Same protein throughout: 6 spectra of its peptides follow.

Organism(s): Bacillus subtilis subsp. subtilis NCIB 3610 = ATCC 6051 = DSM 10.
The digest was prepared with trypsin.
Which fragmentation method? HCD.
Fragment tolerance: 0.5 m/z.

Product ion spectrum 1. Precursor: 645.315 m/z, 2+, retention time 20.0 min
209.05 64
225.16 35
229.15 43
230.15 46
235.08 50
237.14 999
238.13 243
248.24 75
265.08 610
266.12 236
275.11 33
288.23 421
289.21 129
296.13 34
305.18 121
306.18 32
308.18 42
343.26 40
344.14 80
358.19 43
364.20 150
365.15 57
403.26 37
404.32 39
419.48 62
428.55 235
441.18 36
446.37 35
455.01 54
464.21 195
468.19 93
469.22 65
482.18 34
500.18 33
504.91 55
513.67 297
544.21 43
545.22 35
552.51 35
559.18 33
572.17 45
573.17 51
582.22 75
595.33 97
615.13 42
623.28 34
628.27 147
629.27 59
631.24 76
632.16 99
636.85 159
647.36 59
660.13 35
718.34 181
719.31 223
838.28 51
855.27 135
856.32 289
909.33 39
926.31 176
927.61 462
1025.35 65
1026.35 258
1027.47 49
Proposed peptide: TYVAHSYYGTK (high, 99%)
Marked peaks: 230.15 (y2-H2O) | 237.14 (a2) | 248.24 (y2) | 265.08 (b2) | 305.18 (y3) | 364.20 (b3) | 464.21 (y8^2) | 468.19 (y4) | 513.67 (y9^2) | 544.21 (a5) | 718.34 (y6) | 838.28 (y7-NH3) | 855.27 (y7) | 909.33 (y8-NH3) | 926.31 (y8)

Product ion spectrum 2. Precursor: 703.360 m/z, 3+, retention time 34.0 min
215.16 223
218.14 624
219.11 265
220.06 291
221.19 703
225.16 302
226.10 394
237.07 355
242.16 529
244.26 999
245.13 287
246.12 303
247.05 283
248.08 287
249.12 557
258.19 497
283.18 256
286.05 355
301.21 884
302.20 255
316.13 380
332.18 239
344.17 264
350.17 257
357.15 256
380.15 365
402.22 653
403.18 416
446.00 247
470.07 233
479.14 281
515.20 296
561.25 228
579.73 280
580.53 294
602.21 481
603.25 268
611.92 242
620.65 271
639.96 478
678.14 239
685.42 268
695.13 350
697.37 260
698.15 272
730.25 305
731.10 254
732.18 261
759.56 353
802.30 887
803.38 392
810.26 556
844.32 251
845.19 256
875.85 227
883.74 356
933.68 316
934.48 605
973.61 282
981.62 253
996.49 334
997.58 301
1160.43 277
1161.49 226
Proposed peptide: KLTFTYDENGHVTSITGPK (high, 99%)
Marked peaks: 225.16 (b2-NH3) | 226.10 (y2-H2O) | 242.16 (b2) | 244.26 (y2) | 246.12 (b4^2) | 258.19 (y5^2) | 283.18 (y3-H2O) | 301.21 (y3) | 402.22 (y4) | 515.20 (y5) | 602.21 (y6) | 620.65 (y12^2) | 678.14 (y13^2) | 685.42 (y7-H2O) | 697.37 (precursor-H2O^3) | 759.56 (y14^2) | 802.30 (y8) | 803.38 (y8 iso1) | 810.26 (y15^2) | 883.74 (y16^2) | 981.62 (b18^2 or y18-H2O^2) | 996.49 (y10)

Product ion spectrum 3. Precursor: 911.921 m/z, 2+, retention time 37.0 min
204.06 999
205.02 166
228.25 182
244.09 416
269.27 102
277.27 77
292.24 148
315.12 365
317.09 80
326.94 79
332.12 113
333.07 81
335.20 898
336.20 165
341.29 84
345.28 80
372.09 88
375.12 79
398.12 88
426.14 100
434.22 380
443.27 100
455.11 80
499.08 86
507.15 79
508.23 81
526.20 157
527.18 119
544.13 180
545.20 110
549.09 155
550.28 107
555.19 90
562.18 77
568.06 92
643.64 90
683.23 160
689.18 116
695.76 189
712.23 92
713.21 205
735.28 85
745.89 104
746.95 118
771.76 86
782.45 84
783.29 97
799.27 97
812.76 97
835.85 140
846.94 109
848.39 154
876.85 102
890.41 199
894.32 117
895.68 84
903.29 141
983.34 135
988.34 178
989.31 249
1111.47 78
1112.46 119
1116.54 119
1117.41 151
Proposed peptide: AGADQTYKFEYDVMGK (high, 99%)
Marked peaks: 204.06 (y2) | 315.12 (b4) | 317.09 (y3-H2O) | 335.20 (y3) | 426.14 (b5-NH3) | 434.22 (y4) | 443.27 (b5) | 526.20 (b6-H2O) | 544.13 (b6) | 549.09 (y5) | 689.18 (b7-H2O) | 712.23 (y6) | 988.34 (y8) | 1111.47 (b10) | 1116.54 (y9)

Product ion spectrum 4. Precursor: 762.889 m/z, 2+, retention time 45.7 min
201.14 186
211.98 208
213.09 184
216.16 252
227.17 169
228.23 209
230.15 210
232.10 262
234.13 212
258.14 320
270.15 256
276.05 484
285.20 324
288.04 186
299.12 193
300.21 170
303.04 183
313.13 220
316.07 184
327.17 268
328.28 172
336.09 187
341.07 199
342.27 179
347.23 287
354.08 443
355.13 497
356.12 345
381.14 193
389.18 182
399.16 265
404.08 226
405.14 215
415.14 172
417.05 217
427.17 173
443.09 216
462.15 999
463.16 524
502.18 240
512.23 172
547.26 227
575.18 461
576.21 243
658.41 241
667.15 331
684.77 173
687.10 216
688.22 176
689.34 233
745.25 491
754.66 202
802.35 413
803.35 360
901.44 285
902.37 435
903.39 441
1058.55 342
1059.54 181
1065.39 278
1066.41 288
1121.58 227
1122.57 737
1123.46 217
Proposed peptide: SSQTGYVNLIWEK (high, 99%)
Marked peaks: 276.05 (y2) | 303.04 (b3) | 404.08 (b4) | 443.09 (b5-H2O) | 462.15 (y3) | 575.18 (y4) | 802.35 (y6) | 901.44 (y7) | 1121.58 (y9)

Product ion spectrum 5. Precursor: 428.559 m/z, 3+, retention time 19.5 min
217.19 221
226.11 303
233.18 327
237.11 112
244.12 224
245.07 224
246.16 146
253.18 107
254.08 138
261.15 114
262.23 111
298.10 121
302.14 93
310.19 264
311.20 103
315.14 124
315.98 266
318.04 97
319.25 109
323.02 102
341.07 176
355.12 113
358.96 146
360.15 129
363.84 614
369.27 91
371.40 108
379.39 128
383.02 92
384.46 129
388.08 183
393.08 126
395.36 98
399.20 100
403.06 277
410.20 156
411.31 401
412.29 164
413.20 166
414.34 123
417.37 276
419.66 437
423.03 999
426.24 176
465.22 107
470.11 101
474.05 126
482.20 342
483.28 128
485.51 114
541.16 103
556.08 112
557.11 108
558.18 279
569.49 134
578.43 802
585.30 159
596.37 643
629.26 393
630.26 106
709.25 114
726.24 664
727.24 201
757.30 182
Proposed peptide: KGEDKPFATYK (high, 99%)
Marked peaks: 310.19 (y2) | 315.14 (b3 or y5^2) | 363.84 (y6^2) | 411.31 (y3) | 482.20 (y4) | 483.28 (y4 iso1) | 485.51 (y8^2) | 558.18 (b5) | 569.49 (b10^2 or y10-H2O^2) | 578.43 (y10^2) | 629.26 (y5) | 630.26 (y5 iso1) | 726.24 (y6) | 727.24 (y6 iso1)

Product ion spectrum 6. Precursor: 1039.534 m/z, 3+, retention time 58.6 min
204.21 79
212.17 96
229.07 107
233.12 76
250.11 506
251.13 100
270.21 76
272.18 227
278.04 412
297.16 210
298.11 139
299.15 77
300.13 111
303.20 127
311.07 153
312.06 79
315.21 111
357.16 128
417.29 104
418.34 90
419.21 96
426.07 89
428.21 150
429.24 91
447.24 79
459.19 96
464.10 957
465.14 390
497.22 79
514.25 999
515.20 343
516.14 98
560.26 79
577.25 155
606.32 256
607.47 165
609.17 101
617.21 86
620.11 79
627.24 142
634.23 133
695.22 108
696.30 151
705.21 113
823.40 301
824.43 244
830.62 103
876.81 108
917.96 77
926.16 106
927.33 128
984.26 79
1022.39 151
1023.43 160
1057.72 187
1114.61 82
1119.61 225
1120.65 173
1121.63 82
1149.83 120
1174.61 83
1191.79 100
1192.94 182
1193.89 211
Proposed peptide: NYWIGVSAIFDQGEGAMSAPAKPVIPNVGK (high, 99%)
Marked peaks: 204.21 (y2) | 250.11 (a2) | 278.04 (b2) | 303.20 (y3) | 417.29 (y4) | 447.24 (b3-NH3) | 464.10 (b3) | 465.14 (b3 iso1) | 497.22 (y5-NH3) | 514.25 (y5) | 515.20 (y5 iso1) | 577.25 (b4) | 617.21 (b5-NH3) | 627.24 (y6) | 634.23 (b5) | 823.40 (y8) | 926.16 (y19^2) | 1119.61 (y11) | 1120.65 (y11 iso1)

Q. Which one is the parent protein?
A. tRNA nuclease WapA (wapA, Q07833).